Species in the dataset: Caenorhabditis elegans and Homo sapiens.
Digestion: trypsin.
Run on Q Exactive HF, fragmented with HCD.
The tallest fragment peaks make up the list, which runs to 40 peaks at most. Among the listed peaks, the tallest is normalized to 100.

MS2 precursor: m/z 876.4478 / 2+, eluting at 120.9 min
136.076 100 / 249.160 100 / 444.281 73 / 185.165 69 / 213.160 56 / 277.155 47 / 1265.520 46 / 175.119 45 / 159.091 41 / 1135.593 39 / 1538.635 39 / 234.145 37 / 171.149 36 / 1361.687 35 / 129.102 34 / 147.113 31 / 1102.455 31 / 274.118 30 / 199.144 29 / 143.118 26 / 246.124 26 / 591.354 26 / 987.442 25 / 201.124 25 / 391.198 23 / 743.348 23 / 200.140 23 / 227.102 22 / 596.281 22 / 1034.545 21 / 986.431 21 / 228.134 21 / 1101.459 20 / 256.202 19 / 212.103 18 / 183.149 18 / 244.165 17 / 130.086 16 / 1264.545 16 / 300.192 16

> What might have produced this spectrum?
YINPETGGSEIFPISK [99%]

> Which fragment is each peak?
136.076  immonium Y
249.160  a2
444.281  y4
277.155  b2
1135.593  y11
234.145  y2
1361.687  y13
129.102  y1-H2O
147.113  y1
591.354  y5
201.124  IS internal
391.198  b3
200.140  IN-CO internal
227.102  PE internal
1034.545  y10
228.134  IN internal
212.103  NP internal
130.086  y1-NH3
Another precursor seems to contribute: LVSWYDNEFGYSNR (2+), giving y1 175.119, b2 213.160, b3 300.192, y5 596.281, y6 743.348, y8 986.431, y9 1101.459